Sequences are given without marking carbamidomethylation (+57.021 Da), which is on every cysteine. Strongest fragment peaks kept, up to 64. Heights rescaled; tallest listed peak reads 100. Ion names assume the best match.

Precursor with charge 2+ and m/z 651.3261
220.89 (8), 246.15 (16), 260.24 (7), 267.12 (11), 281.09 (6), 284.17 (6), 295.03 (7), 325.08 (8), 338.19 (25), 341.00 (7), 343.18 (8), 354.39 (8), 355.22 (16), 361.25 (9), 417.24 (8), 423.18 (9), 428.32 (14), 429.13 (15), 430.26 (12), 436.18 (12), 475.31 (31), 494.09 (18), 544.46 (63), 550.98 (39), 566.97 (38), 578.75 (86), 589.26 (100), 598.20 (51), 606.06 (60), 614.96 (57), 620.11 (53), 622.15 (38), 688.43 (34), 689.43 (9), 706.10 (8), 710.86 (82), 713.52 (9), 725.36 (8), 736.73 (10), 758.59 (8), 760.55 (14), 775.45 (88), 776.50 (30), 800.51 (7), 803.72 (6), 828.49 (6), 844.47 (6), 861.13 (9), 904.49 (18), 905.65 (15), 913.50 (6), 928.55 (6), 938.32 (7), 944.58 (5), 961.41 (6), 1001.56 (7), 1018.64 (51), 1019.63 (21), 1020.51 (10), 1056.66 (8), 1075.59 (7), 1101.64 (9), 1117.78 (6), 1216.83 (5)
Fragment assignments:
246.15	y2
284.17	b3
343.18	y3-18
361.25	y3
475.31	y4
589.26	y5
688.43	y6
689.43	y6 iso1
713.52	b7
775.45	y7
776.50	y7 iso1
904.49	y8
913.50	a9
1001.56	y9-17
1018.64	y9
1019.63	y9 iso1
1056.66	b10
Proposed sequence: ALVNESVNNDAR (prob. 99%)
Calculated monoisotopic mass: 1300.6371 Da
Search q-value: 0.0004
Measured neutral mass: 1300.638 Da
Order not shown by the fragments: A1-V3, A11-R12

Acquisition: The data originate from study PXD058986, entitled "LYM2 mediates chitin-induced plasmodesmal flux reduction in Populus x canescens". Source species: Populus tremula x Populus alba. For digestion, trypsin was used. Instrument of acquisition: LTQ Orbitrap Velos. MS2 resolution: low (0.5 m/z tolerance).